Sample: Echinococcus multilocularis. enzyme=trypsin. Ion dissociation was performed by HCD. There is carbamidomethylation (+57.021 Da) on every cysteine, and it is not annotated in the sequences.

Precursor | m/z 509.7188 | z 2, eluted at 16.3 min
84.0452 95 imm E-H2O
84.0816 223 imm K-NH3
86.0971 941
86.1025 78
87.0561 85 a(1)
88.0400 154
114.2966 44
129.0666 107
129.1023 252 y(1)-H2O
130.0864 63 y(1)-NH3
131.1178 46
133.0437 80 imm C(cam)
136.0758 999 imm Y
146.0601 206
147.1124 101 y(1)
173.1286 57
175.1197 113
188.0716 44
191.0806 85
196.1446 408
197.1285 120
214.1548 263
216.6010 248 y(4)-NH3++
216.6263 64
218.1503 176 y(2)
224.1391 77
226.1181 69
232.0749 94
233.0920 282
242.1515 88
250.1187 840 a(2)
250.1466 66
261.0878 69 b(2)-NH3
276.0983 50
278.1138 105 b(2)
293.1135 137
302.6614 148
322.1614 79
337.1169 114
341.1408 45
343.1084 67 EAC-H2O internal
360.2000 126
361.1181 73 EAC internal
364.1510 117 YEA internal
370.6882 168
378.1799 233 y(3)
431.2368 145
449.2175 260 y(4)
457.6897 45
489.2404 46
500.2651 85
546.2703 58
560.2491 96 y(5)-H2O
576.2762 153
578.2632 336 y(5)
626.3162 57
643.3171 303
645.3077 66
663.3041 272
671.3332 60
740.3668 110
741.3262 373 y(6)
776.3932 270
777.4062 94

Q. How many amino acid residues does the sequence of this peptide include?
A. It has 8 residues.

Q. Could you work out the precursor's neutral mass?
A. First m/z − 1.00728, then × 2: 1017.423 Da.

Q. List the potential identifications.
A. {"NYYEACAK": "99%"}

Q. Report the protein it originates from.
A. Endophilin B1 (EmuJ_000550800, A0A068Y7A4), residues 237 to 244 (not unique: other genes encoding it, 1).